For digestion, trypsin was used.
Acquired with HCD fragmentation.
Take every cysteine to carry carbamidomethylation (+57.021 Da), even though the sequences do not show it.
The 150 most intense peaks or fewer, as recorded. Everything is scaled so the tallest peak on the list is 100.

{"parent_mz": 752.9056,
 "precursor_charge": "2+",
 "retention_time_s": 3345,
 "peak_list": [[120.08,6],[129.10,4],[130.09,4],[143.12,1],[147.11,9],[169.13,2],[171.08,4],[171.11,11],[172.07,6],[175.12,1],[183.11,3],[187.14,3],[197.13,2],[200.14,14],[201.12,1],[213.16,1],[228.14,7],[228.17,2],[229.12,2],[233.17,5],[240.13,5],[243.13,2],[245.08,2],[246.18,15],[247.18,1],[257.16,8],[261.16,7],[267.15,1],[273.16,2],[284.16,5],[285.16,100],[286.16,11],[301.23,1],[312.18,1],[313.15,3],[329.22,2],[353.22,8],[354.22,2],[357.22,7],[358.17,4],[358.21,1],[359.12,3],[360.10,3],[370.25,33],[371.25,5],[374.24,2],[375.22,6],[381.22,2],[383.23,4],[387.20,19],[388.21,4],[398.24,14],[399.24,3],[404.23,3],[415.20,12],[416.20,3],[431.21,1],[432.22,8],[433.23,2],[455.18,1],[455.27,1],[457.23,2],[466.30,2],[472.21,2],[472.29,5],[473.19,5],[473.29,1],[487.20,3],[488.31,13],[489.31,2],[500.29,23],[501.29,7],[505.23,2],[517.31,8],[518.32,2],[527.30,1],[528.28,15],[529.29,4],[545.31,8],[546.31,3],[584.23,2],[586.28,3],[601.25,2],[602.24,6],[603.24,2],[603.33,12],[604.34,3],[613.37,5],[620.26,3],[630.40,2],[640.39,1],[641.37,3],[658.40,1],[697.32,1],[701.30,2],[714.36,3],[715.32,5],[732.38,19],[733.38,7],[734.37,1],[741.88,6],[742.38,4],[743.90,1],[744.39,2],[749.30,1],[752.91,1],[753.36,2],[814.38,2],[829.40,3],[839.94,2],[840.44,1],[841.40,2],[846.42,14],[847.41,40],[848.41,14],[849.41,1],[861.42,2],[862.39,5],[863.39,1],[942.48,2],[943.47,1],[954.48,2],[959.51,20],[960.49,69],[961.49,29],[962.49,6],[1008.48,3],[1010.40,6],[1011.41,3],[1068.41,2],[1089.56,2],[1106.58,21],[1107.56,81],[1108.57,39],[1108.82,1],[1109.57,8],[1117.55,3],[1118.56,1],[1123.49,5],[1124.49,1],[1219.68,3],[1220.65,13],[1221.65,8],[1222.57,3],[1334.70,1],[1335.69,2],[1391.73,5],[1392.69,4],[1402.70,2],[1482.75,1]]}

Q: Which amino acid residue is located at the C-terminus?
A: The residue is lysine (K).

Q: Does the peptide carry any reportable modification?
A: Yes, record deamidation on N7.

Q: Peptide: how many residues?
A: 13 residues long.

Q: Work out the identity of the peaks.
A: y1 147.11, y2 246.18, y3 375.22, y4 488.31, y5 603.33, y6 732.38, y7 847.41, y8 960.49, y9 1107.56, y10 1220.65, y11 1334.70, y12 1391.73, b2 171.11, b3 285.16, b4 398.24, b5 545.31, b6 658.40, y1-H2O 129.10, y1-NH3 130.09, y2-H2O 228.17, y3-H2O 357.22, y7-H2O 829.40, y7-H2O++ 415.20, y8-H2O 942.48, y8-NH3 943.47, y9-H2O 1089.56, b3-H2O 267.15, b4-NH3 381.22, b5-H2O 527.30, b5-NH3 528.28, b6-H2O 640.39, b6-NH3 641.37, a2 143.12, a3 257.16, a4 370.25, a5 517.31, a6 630.40, prec-H2O++ 743.90, prec-NH3++ 744.39, internal GN 172.07, internal NL-CO 200.14, internal LN[Deamidated]-CO 201.12, internal NL 228.14, internal LN[Deamidated] 229.12, internal LF-CO 233.17, internal LE 243.13, internal N[Deamidated]E 245.08, internal LF 261.16, internal N[Deamidated]ED 360.10, internal LFL 374.24, internal GNLF 432.22, internal DLEV 457.23, internal LN[Deamidated]ED 473.19, internal EDLE 487.20, internal FLN[Deamidated]E 505.23, Imm-F 120.08, y2 iso1 247.18, a4 iso1 371.25, b4 iso1 399.24, internal GNLF iso1 433.23, y4 iso1 489.31, a5 iso1 518.32, b5-NH3 iso1 529.29, b5 iso1 546.31, y5 iso1 604.34, y6 iso1 733.38, y7 iso1 848.41, y7 iso2 849.41, y8 iso1 961.49, y8 iso2 962.49, y9 iso1 1108.57, y9 iso2 1109.57, y10 iso1 1221.65

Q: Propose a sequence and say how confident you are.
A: {"LGNLFLN[Deamidated]EDLEVK": 0.99}

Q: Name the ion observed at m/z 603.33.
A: The ion observed at m/z 603.33 is y5. It represents the last 5 residues (DLEVK), charge 1+.

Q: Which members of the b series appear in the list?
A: b2, b3, b4, b5 and b6.